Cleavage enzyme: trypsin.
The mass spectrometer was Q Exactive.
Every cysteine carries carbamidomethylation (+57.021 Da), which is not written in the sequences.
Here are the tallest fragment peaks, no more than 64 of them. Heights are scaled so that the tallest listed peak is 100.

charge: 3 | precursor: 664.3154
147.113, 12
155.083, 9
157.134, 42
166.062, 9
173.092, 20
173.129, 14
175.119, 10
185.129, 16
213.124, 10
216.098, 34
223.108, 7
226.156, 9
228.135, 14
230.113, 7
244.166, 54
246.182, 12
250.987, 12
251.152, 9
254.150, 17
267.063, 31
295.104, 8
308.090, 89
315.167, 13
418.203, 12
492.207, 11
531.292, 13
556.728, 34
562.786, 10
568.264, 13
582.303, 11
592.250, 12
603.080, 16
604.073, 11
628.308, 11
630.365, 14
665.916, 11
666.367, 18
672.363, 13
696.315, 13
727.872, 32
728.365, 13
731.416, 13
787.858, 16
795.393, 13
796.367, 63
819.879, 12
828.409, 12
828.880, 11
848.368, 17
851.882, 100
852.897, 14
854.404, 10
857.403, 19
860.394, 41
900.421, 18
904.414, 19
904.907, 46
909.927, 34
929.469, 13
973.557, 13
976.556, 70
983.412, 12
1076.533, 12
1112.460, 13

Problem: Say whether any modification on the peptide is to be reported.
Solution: Yes. Modification(s): oxidation on M10.

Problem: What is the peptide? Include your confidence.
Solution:
1. ATVQEANHFM[+15.9949]DTVLNER - 0.98

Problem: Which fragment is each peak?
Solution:
ion	m/z
b2-H2O	155.083
b2	173.092
y1	175.119
a3	244.166
b3-H2O	254.150
y3	418.203
y4	531.292
y5	630.365
y11²⁺	696.315
y6	731.416
y13-NH3²⁺	787.858
y13²⁺	796.367
y7-H2O	828.409
y14-NH3²⁺	851.882
y14²⁺	860.394
y15²⁺	909.927
y8-CH4SO	929.469
y9-CH4SO	1076.533